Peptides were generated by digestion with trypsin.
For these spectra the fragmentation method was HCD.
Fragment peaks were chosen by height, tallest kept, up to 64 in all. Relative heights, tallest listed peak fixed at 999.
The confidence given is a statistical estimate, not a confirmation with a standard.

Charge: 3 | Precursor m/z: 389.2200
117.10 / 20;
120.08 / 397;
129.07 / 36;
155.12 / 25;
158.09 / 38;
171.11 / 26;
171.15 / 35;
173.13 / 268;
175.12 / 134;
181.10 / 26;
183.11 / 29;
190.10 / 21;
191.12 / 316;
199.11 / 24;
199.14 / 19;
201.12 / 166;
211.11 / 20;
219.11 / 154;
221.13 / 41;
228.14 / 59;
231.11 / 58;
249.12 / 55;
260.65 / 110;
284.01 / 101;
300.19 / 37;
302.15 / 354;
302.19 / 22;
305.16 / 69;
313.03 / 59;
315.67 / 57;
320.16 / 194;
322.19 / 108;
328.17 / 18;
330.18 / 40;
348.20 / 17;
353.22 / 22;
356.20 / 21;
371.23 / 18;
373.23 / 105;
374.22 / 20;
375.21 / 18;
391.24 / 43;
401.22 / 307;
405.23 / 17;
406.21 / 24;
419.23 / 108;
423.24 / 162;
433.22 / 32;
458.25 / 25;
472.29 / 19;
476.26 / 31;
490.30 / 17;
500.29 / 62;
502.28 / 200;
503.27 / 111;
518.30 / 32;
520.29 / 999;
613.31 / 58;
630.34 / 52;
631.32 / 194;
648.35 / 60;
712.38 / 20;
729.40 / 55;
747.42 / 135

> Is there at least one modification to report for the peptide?
Nope.

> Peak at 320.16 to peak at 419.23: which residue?
With a residue mass of 99.07, valine (V) matches the gap of 99.07.

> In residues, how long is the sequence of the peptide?
Its length is 10 residues.

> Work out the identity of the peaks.
120.08 imm. F | 158.09 y(1)-NH3 | 171.11 internal-PT-CO | 171.15 internal-VV-CO | 173.13 internal-TV-CO | 175.12 y(1) | 181.10 internal-PT-H2O | 183.11 internal-TV-H2O | 191.12 a(2) | 199.11 internal-PT | 199.14 internal-VV | 201.12 internal-TV | 219.11 b(2) | 221.13 internal-FT-CO | 228.14 internal-VQ | 231.11 internal-FT-H2O | 249.12 internal-FT | 260.65 y(4)^2 | 300.19 internal-TVV | 302.15 b(3)-H2O | 305.16 y(2)-NH3 | 315.67 y(5)-H2O^2 | 320.16 b(3) | 322.19 y(2) | 330.18 internal-FTV-H2O | 348.20 internal-FTV | 391.24 a(4) | 401.22 b(4)-H2O | 405.23 y(3)-H2O | 406.21 y(3)-NH3 | 419.23 b(4) | 423.24 y(3) | 490.30 a(5) | 500.29 b(5)-H2O | 502.28 y(4)-H2O | 503.27 y(4)-NH3 | 518.30 b(5) | 520.29 y(4) | 630.34 y(5)-H2O | 631.32 y(5)-NH3 | 648.35 y(5) | 729.40 y(6)-H2O | 747.42 y(6)

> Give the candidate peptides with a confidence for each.
AFTVVQPTFR
Assignment confidence: 99%
Not ruled out: nothing close